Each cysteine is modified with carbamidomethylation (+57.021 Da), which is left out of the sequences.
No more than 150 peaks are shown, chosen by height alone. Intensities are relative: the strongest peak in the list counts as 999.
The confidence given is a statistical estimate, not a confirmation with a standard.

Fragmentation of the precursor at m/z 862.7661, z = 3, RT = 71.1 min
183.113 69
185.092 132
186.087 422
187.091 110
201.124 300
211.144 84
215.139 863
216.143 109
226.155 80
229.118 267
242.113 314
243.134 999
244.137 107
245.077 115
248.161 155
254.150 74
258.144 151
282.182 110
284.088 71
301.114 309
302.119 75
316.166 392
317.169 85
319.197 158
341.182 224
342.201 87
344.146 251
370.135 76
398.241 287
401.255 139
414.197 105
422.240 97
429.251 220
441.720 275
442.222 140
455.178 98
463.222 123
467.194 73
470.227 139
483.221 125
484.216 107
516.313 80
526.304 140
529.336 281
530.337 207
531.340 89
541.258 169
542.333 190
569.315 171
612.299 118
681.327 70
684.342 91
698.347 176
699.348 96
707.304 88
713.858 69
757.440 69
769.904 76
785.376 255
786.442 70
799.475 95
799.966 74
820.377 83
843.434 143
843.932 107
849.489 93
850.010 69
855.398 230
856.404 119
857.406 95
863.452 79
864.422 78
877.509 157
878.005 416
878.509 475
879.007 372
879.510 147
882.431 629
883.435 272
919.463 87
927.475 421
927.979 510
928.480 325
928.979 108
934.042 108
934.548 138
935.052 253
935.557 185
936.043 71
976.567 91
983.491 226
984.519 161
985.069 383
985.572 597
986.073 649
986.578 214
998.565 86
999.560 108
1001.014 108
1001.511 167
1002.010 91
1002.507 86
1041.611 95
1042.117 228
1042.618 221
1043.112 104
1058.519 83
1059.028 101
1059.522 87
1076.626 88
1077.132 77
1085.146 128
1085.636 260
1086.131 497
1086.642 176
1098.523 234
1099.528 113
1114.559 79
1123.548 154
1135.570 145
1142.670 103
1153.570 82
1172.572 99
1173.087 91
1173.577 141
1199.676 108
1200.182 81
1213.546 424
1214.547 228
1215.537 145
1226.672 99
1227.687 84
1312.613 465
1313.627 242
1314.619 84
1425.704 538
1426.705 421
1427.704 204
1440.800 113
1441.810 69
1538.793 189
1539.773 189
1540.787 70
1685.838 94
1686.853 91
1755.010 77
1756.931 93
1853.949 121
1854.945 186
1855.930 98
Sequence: IEVEDFPAFILVDDKGNDFFQK (confidence 0.99)
Mods: none
Theoretical neutral mass: 2585.2690 Da
Neutral mass: 2585.276 Da
Residues the ladder does not order: I1-E2, P7-A8, G16-N17, F20-K22
Ion assignments: 215.139 [a2], 216.143 [a2 iso1], 243.134 [b2], 244.137 [b2 iso1], 258.144 [y2-NH3], 316.166 [int FPA], 317.169 [int FPA iso1], 342.201 [b3], 344.146 [int VED], 422.240 [y3], 429.251 [int PAFI], 541.258 [y9-NH3^2], 542.333 [int PAFIL], 569.315 [y4], 684.342 [y5], 769.904 [y13^2], 843.434 [y14^2], 843.932 [y14^2 iso1], 855.398 [y7], 856.404 [y7 iso1], 857.406 [y7 iso2], 927.475 [y16^2], 927.979 [y16^2 iso1], 928.480 [y16^2 iso2], 928.979 [y16^2 iso3], 983.491 [y8], 1001.014 [y17^2], 1001.511 [y17^2 iso1], 1002.010 [y17^2 iso2], 1002.507 [y17^2 iso3], 1058.519 [y18^2], 1059.028 [y18^2 iso1], 1059.522 [y18^2 iso2], 1098.523 [y9], 1099.528 [y9 iso1], 1172.572 [y20^2], 1213.546 [y10], 1214.547 [y10 iso1], 1312.613 [y11], 1313.627 [y11 iso1], 1314.619 [y11 iso2], 1425.704 [y12], 1426.705 [y12 iso1], 1427.704 [y12 iso2], 1538.793 [y13], 1685.838 [y14], 1686.853 [y14 iso1], 1853.949 [y16], 1854.945 [y16 iso1]

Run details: Digestion: trypsin. The instrument was Q Exactive HF, and the fragmentation method was HCD.